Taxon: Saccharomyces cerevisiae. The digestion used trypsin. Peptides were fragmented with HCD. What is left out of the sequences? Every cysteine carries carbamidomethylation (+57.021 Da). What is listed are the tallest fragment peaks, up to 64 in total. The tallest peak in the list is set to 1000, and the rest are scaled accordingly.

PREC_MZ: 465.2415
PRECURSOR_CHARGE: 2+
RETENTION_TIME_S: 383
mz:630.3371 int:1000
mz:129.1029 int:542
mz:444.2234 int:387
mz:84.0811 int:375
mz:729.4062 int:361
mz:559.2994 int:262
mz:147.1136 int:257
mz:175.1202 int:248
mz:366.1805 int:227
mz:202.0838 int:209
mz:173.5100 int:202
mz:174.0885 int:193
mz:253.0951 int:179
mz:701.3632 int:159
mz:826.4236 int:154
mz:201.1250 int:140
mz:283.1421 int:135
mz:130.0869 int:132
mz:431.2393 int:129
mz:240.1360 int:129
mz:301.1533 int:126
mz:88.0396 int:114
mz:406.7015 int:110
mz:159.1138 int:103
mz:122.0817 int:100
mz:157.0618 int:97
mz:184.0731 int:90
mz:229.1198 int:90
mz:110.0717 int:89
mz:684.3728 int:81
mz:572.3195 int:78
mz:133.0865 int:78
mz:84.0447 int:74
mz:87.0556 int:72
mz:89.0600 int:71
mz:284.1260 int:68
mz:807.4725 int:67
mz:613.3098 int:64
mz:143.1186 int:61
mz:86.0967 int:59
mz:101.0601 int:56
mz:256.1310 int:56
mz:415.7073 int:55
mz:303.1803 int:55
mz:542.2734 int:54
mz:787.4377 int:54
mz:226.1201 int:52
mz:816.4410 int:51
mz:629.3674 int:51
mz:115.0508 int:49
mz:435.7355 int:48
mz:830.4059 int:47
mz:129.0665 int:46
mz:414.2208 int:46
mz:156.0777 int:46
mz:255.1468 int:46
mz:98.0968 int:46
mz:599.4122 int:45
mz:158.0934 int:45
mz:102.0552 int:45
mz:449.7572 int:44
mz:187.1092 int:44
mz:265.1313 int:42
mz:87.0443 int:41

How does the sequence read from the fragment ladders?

The neutral mass is 928.468 Da for the 2+ precursor at m/z 465.2415.

The y ladder begins at 19.018 (water plus a proton) and is read from the C-terminus:
y1 175.1202: +156.1024 = R
y ion 444.2234: +269.1032 = a gap, left open
y ion 572.3195: +128.0961 = K
y ion 701.3632: +129.0437 = E
y ion 830.4059: +129.0427 = E
Last y -> MH+ (whole peptide): 99.07 = V

That gives VEEK[gap 269.1032]R; these steps do not settle the rest.

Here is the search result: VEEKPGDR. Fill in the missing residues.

269.1032: PGD, 269.101 by calculation
The peptide's calculated mass is 928.461 Da.

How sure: 0.99
Fragment assignments: 84.0447 = immonium E-18, 84.0811 = immonium K-17, 88.0396 = immonium D, 102.0552 = immonium E, 158.0934 = y1-17, 175.1202 = y1, 201.1250 = a2, 229.1198 = b2, 406.7015 = y7-18^2+, 415.7073 = y7^2+, 444.2234 = y4, 572.3195 = y5, 701.3632 = y6, 830.4059 = y7